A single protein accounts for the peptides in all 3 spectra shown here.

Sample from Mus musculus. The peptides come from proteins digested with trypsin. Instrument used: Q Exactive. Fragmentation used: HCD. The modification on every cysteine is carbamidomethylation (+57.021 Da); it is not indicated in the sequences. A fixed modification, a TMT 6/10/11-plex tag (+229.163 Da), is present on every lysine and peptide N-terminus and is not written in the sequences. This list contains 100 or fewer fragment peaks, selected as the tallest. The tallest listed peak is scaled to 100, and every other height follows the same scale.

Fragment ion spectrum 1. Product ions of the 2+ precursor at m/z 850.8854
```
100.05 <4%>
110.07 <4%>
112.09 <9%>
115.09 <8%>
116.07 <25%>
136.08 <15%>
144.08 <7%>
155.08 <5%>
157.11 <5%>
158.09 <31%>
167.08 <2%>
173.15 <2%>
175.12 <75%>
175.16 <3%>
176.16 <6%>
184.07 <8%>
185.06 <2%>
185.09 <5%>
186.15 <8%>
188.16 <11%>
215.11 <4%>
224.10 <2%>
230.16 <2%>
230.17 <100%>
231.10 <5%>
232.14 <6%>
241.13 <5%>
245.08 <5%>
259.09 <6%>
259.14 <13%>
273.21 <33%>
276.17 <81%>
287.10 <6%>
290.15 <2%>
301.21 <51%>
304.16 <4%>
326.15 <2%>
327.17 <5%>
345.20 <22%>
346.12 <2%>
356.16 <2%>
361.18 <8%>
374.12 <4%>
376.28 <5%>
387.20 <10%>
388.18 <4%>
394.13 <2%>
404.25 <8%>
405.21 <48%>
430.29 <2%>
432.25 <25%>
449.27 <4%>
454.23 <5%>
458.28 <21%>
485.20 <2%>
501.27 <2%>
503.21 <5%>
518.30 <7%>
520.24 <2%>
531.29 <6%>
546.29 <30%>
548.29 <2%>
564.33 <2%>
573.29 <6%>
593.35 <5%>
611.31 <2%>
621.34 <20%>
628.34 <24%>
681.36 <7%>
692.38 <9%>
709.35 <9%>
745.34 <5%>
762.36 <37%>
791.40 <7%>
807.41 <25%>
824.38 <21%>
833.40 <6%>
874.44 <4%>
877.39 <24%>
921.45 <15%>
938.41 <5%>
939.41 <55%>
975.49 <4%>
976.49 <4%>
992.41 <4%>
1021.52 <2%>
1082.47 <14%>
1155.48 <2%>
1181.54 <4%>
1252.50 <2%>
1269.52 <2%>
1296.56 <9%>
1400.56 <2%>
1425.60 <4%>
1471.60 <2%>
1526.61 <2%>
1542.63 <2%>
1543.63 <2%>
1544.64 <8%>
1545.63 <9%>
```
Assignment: AMNYDDE(me)VDETR (90%)
Annotated peaks:
* 175.12 = y1
* 276.17 = y2
* 405.21 = y3
* 520.24 = y4
* 762.36 = y6
* 877.39 = y7
* 992.41 = y8
* 1155.48 = y9
* 1269.52 = y10
* 1400.56 = y11
* 301.21 = b1
* 432.25 = b2
* 546.29 = b3
* 709.35 = b4
* 824.38 = b5
* 939.41 = b6
* 1082.47 = b7
* 1181.54 = b8
* 1296.56 = b9
* 1425.60 = b10
* 157.11 = y1-H2O
* 158.09 = y1-NH3
* 259.14 = y2-NH3
* 387.20 = y3-H2O
* 388.18 = y3-NH3
* 503.21 = y4-NH3
* 745.34 = y6-NH3
* 1252.50 = y10-NH3
* 273.21 = a1
* 404.25 = a2
* 518.30 = a3
* 681.36 = a4
* 231.10 = int ET
* 245.08 = int DE
* 259.09 = int DE(me)
* 346.12 = int DET
* 374.12 = int DDE(me)
* 394.13 = int YDD
* 112.09 = imm R-NH3
* 136.08 = imm Y
* 230.17 = tag ion

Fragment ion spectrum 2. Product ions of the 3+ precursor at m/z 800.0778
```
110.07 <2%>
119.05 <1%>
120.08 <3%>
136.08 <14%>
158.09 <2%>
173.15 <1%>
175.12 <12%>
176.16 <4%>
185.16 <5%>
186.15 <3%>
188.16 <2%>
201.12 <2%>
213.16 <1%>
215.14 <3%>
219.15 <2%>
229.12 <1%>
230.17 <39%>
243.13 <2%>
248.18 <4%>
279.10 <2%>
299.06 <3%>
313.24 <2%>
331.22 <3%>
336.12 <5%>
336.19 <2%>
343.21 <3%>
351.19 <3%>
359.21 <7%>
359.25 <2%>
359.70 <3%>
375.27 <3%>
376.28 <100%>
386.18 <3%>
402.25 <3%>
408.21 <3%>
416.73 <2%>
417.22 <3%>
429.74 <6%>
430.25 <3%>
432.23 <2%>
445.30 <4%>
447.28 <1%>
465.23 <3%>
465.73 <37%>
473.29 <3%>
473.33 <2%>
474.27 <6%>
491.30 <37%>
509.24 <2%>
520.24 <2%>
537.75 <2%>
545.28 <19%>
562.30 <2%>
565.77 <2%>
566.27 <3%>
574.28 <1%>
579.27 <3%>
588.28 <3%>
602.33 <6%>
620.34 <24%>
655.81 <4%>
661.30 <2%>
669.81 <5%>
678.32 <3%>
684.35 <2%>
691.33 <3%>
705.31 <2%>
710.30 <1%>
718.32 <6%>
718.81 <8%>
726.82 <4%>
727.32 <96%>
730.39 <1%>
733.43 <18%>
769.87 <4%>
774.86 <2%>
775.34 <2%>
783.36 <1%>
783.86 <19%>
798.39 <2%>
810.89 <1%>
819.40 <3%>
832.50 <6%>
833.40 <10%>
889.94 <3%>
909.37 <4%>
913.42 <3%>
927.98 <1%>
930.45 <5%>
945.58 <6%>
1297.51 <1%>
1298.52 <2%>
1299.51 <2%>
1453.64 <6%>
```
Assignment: EADRNDSGTYDLVLEN(deam)K (99%)
Annotated peaks:
* 376.28 = y1
* 491.30 = y2
* 620.34 = y3
* 733.43 = y4
* 832.50 = y5
* 945.58 = y6
* 473.29 = y6++
* 359.21 = b1
* 430.25 = b2
* 545.28 = b3
* 351.19 = b4++
* 408.21 = b5++
* 930.45 = b6
* 465.73 = b6++
* 509.24 = b7++
* 537.75 = b8++
* 588.28 = b9++
* 669.81 = b10++
* 1453.64 = b11
* 727.32 = b11++
* 783.86 = b12++
* 833.40 = b13++
* 889.94 = b14++
* 359.25 = y1-NH3
* 474.27 = y2-NH3
* 602.33 = y3-H2O
* 684.35 = b4-NH3
* 798.39 = b5-NH3
* 913.42 = b6-NH3
* 579.27 = b9-H2O++
* 718.32 = b11-H2O++
* 718.81 = b11-NH3++
* 774.86 = b12-H2O++
* 775.34 = b12-NH3++
* 331.22 = a1
* 402.25 = a2
* 185.16 = int LV-CO
* 201.12 = int DL-CO
* 213.16 = int LV
* 215.14 = int LE-CO
* 229.12 = int DL
* 243.13 = int LE
* 279.10 = int YD
* 386.18 = int DRN
* 136.08 = imm Y
* 230.17 = tag ion

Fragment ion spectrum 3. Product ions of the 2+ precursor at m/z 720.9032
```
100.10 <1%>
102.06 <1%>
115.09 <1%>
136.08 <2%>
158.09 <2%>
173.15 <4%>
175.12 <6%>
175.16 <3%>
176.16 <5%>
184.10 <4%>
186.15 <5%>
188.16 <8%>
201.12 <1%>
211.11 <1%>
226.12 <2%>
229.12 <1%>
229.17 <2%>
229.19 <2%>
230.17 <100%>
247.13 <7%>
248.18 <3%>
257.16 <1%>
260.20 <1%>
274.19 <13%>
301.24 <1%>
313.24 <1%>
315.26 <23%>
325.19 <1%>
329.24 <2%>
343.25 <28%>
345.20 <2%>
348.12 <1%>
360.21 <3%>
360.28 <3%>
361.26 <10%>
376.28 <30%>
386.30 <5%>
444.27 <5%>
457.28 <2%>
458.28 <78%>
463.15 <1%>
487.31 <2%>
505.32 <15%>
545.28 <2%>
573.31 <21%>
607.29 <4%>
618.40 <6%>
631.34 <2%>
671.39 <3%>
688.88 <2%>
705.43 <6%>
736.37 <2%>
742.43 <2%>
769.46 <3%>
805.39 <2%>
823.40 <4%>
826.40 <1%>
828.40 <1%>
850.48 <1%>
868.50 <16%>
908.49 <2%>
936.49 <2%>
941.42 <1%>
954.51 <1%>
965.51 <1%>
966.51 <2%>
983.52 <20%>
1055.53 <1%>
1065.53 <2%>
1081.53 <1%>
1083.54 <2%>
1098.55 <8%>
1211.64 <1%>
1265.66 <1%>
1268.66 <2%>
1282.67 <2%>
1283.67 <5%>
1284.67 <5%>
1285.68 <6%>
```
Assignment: LN(deam)DYSIEK (99%)
Annotated peaks:
* 376.28 = y1
* 505.32 = y2
* 618.40 = y3
* 705.43 = y4
* 868.50 = y5
* 983.52 = y6
* 1098.55 = y7
* 343.25 = b1
* 458.28 = b2
* 573.31 = b3
* 736.37 = b4
* 823.40 = b5
* 936.49 = b6
* 1065.53 = b7
* 487.31 = y2-H2O
* 850.48 = y5-H2O
* 965.51 = y6-H2O
* 1081.53 = y7-NH3
* 805.39 = b5-H2O
* 315.26 = a1
* 908.49 = a6
* 201.12 = int SI
* 102.06 = imm E
* 136.08 = imm Y
* 230.17 = tag ion
* 966.51 = y6-H2O M+1

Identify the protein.
Titin (Ttn, A2ASS6).